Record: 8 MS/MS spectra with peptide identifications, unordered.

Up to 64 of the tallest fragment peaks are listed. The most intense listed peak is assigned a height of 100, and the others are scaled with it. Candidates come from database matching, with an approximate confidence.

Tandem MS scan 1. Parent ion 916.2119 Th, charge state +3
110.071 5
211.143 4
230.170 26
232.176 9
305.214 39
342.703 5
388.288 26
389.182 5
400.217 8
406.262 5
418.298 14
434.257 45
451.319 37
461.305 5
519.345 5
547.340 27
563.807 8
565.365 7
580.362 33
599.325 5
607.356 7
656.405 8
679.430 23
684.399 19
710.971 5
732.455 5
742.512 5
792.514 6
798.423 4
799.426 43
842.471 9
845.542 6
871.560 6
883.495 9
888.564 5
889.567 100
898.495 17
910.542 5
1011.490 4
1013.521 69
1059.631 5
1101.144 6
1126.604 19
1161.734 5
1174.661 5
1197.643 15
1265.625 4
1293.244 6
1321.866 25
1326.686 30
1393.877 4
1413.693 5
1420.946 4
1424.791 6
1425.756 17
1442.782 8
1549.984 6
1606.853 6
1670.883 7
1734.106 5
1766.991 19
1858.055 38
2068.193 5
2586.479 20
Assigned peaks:
889.57	y5
1013.52	b6
434.26	b1
799.43	b4
305.21	tag ion
1858.06	b11
451.32	y1
580.36	y2
1326.69	b9
547.34	b2
1321.87	y6
679.43	y3
684.40	b3
1126.60	b7
1425.76	b10
898.50	b5
1197.64	b8
563.81	b7 2+
400.22	b4 2+
656.41	a3
1549.98	y8
871.56	y5-H2O
792.51	y4
110.07	imm H
599.33	b8 2+
710.97	y7 2+
1734.11	y10
2068.19	b13
342.70	b3 2+
519.35	a2
910.54	p-NH3 3+
742.51	internal VK[TMTpro]PL
406.26	a1
732.46	internal AEVK[TMTpro]
1420.95	y7
211.14	internal PL
Putative peptide: [TMTpro]-ELHDVDLAEVK[TMTpro]PLVEK[TMTpro] (secure)

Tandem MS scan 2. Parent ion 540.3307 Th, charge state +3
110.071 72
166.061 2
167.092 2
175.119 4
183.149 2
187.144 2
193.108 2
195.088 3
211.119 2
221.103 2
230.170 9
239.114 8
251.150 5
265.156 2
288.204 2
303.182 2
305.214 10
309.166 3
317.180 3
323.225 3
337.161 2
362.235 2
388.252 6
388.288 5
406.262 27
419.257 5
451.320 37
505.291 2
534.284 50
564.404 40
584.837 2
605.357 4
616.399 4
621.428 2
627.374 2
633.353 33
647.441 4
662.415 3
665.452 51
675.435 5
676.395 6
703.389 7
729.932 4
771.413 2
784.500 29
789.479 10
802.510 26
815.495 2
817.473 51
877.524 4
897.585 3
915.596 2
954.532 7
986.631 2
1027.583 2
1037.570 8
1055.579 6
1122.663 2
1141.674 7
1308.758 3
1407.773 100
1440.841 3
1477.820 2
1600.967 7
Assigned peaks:
110.07	imm H
665.45	y3
817.47	b5
534.28	b2
564.40	y2
451.32	y1
633.35	b3
784.50	y4-H2O
802.51	y4
305.21	tag ion
789.48	a5
239.11	internal HT
1037.57	b7-H2O
954.53	b6
1055.58	b7
251.15	internal IH
419.26	b1
647.44	y3-H2O
605.36	a3
897.59	y5-H2O
221.10	internal HT-H2O
584.84	b8 2+
986.63	y6
915.60	y5
1027.58	a7
211.12	internal HT-CO
Putative peptide: [TMTpro]-NDVAIHTLK[TMTpro] (secure)

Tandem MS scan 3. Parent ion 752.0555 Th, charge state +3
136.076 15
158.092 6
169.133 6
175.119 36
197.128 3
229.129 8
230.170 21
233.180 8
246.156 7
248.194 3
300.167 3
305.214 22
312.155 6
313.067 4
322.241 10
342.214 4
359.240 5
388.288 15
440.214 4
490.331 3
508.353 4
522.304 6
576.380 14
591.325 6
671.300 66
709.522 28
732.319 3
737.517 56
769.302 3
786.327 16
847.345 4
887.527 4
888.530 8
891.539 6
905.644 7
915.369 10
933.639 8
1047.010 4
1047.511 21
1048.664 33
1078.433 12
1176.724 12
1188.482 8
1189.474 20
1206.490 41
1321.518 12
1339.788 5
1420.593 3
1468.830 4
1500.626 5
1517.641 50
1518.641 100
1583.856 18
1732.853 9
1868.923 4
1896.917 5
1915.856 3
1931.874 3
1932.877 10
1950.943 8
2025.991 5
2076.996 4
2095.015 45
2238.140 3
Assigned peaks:
671.30	y5
737.52	b1
1517.64	y12
1206.49	y9
175.12	y1
1048.66	b4
709.52	a1
305.21	tag ion
1189.47	y9-NH3
1583.86	b8
786.33	y6
136.08	imm Y
1321.52	y10
1176.72	b5
1078.43	y8
915.37	y7
1732.85	b9
933.64	b3
1188.48	y9-H2O
229.13	y2-NH3
905.64	a3
246.16	y2
522.30	y4
169.13	internal PV-CO
158.09	y1-NH3
312.16	internal PVD
1339.79	b6
1500.63	y12-NH3
359.24	y3
440.21	internal PVDQ
1468.83	b7
313.07	internal C[+45.9877]Y
342.21	y3-NH3
769.30	y6-NH3
1420.59	y11
732.32	internal PVDQYE
197.13	internal PV
Putative peptide: [+304.2071]-K[+304.2071]PVDQYEDC[+45.9877]YLAR (probable)

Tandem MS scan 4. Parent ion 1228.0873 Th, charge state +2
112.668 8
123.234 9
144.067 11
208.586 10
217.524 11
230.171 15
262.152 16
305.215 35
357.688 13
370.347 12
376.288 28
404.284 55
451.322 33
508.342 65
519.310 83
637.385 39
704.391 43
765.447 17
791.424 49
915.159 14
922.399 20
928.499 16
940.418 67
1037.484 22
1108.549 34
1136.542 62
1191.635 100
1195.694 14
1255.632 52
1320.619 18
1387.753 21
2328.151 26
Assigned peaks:
519.31	b2
940.42	b6
508.34	y2
1136.54	b8
404.28	b1
1255.63	y8-CH4SO
791.42	b5
704.39	b4
637.39	y3
305.22	tag ion
1108.55	a8
451.32	y1
376.29	a1
1037.48	b7
922.40	b6-H2O
765.45	y4
928.50	y5
Putative peptide: [+304.2071]-VDGQSC[+45.9877]PVPM[+15.9949]M[+15.9949]YQEGK[+304.2071] (probable)

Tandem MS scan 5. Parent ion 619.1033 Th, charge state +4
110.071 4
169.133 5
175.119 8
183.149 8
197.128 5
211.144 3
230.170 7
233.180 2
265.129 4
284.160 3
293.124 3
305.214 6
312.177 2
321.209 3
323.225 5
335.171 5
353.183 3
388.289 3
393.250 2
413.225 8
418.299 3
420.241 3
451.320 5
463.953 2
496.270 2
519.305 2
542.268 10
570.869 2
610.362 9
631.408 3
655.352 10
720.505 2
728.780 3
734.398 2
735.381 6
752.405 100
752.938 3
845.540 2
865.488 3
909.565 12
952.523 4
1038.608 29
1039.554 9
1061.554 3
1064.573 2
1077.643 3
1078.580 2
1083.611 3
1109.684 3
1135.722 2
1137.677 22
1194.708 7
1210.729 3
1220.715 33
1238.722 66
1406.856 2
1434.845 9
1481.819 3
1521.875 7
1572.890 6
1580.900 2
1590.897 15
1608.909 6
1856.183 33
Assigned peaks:
752.41	y6
1238.72	b6
1220.72	b6-H2O
1038.61	b4
1137.68	b5
1590.90	b10-H2O
909.57	b3
542.27	y4
655.35	y5
1039.55	y9
1434.85	b8
175.12	y1
183.15	internal IP-CO
413.23	y3
1521.88	b9
735.38	y6-NH3
1608.91	b10
305.21	tag ion
169.13	internal PV-CO
197.13	internal PV
110.07	imm H
952.52	y8
1210.73	a6
420.24	b1
211.14	internal IP
865.49	y7
284.16	internal PVS
1109.68	a5
1406.86	a8
312.18	y2
734.40	y6-H2O
Putative peptide: [TMTpro]-DGK[TMTpro]EVTPVSSIPIETHR (secure)

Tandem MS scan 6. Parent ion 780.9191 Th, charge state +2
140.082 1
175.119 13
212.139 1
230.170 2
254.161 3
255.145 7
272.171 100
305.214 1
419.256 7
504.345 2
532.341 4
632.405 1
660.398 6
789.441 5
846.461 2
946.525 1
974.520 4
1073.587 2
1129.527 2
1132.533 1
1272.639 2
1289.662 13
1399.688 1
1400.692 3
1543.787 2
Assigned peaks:
272.17	y2
1289.66	b9
175.12	y1
255.15	y2-NH3
419.26	b1
660.40	b3
789.44	b4
974.52	b6
532.34	b2
254.16	y2-H2O
1272.64	b9-NH3
1073.59	b7
504.35	a2
846.46	b5
946.53	a6
305.21	tag ion
632.41	a3
Putative peptide: [TMTpro]-NLQEGQVTDPR (secure)

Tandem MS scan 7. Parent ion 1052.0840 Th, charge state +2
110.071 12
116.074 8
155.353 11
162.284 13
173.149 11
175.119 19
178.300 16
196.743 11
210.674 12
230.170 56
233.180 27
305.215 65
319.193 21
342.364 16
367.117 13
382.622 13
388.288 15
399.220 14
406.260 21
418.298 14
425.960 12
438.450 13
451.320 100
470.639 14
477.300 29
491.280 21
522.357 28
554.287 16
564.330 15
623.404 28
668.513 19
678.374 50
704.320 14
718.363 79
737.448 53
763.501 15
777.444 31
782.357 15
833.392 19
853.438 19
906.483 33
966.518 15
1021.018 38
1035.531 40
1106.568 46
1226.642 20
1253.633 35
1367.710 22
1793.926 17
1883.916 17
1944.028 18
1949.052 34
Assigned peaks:
451.32	y1
305.22	tag ion
737.45	y4
678.37	b4
1106.57	b8
1035.53	b7
1253.63	b9
906.48	b6
777.44	b5
477.30	b2
623.40	y3
522.36	y2
406.26	b1
564.33	b3
Putative peptide: [TMTpro]-TASNVEEAFINTAK[TMTpro] (secure)

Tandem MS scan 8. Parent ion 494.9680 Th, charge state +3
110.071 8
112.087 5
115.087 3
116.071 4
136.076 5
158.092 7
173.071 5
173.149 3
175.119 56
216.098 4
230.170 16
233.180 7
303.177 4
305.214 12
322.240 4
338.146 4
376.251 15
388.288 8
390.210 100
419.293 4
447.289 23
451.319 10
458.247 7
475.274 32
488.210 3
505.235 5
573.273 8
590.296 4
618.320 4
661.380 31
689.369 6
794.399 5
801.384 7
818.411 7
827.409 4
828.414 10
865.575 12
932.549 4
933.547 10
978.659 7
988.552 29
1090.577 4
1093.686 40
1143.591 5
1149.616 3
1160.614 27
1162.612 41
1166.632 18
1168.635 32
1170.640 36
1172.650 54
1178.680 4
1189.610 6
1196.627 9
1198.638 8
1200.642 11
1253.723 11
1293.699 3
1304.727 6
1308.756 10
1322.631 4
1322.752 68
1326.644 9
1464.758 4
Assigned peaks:
390.21	y3
175.12	y1
1093.69	b4
305.21	tag ion
865.58	b2
978.66	b3
158.09	y1-NH3
112.09	imm R-NH3
505.24	y4
618.32	y5
303.18	y2
488.21	y4-NH3
Putative peptide: [TMTpro]-QK[TMTpro]LDSQR (secure)

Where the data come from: Organism(s): Mus musculus. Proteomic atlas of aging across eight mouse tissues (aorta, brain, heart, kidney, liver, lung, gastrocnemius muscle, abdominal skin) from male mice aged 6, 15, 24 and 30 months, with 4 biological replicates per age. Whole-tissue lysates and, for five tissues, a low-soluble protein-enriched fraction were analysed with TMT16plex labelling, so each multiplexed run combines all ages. The peptides come from proteins digested with trypsin. Mass spectrometer: Orbitrap Fusion Lumos.